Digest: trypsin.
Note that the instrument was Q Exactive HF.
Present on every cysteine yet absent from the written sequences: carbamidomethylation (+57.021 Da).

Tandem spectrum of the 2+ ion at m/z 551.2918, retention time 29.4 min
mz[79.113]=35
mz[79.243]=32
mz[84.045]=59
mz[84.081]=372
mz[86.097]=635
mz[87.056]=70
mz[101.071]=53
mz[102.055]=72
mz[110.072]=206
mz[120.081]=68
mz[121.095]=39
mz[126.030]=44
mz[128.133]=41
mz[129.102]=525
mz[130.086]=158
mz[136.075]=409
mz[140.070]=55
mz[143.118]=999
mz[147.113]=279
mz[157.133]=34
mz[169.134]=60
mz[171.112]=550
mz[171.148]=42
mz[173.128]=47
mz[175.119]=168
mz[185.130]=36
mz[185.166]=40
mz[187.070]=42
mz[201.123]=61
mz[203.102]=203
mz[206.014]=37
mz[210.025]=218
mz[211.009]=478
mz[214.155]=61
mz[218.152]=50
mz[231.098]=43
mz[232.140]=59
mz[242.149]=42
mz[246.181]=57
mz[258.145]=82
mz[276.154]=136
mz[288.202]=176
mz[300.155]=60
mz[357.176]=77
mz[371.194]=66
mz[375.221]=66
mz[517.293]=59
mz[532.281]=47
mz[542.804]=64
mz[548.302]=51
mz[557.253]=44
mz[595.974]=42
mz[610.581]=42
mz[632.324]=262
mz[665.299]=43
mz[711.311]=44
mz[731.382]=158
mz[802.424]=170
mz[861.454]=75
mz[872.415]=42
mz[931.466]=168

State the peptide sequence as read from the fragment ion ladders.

The neutral mass calculated from the precursor m/z 551.2918 and charge 2+ is 1100.569 Da.

y series (read from the C-terminus; start 19.018, water plus a proton):
y1 147.113: +128.095 = K
y2 276.154: +129.041 = E
y3 375.221: +99.067 = V
y5 517.293: +142.072 = maybe A + A
y6 632.324: +115.031 = D
y7 731.382: +99.058 = V
y8 802.424: +71.042 = A
y9 931.466: +129.042 = E
Intact peptide (MH+) less the final y ion: 170.11 = possibly A + V, or G + L/I

b series, N-terminal residue first, counted from a proton (1.007):
b2 171.112: +170.105 = possibly A + V, or G + L/I
b3 300.155: +129.043 = E
b4 371.194: +71.039 = A

Combined: [gap 170.105]EAVD[gap 142.072]VEK. These steps give only the mass of each gap.

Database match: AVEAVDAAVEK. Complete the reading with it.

AV weighs 170.106, for the gap of 170.105.
AA weighs 142.074, for the gap of 142.072.
Its calculated mass is 1100.571 Da, and the precursor gives 1100.569.

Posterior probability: 99%
Interpreted peaks:
ion	m/z
y(1)	147.113
y(2)	276.154
y(3)	375.221
y(5)	517.293
y(6)	632.324
y(7)	731.382
y(8)	802.424
y(9)	931.466
b(2)	171.112
b(3)	300.155
b(4)	371.194
y(1)-H2O	129.102
y(1)-NH3	130.086
y(2)-H2O	258.145
a(2)	143.118
int(AAV)	242.149
int(AVDA)	357.176
imm. E-H2O	84.045
imm. K-NH3	84.081
imm. E	102.055